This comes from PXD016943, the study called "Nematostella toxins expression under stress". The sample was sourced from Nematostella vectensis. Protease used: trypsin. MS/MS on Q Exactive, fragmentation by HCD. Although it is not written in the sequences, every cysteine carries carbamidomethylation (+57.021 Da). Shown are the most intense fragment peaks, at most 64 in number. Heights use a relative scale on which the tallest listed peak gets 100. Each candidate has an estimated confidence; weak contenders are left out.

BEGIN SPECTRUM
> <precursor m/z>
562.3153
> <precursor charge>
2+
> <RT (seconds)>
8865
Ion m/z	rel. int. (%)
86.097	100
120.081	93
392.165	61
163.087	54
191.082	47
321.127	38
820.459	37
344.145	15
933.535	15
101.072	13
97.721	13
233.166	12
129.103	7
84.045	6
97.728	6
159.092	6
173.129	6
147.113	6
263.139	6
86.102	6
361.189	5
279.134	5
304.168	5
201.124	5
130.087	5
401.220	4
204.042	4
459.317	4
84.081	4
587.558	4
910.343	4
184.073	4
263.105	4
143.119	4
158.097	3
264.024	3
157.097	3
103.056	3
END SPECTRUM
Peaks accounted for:
- 84.045: imm E-H2O
- 84.081: imm K-NH3
- 86.097: imm L/I
- 101.072: imm Q
- 120.081: imm F
- 129.103: y1-H2O+
- 130.087: y1-NH3+
- 147.113: y1+
- 163.087: a1+
- 191.082: b1+
- 304.168: b2+
- 361.189: b3+
- 820.459: y7+
- 933.535: y8+
Plausible peptides:
* (+43.01)-FLGFEQVLK	90%
PTMs: carbamylation on the N-terminus
Monoisotopic mass: 1122.6073 Da
Precursor mass error: +7.7 ppm
Share of listed intensity explained: 64%
Measured neutral mass: 1122.616 Da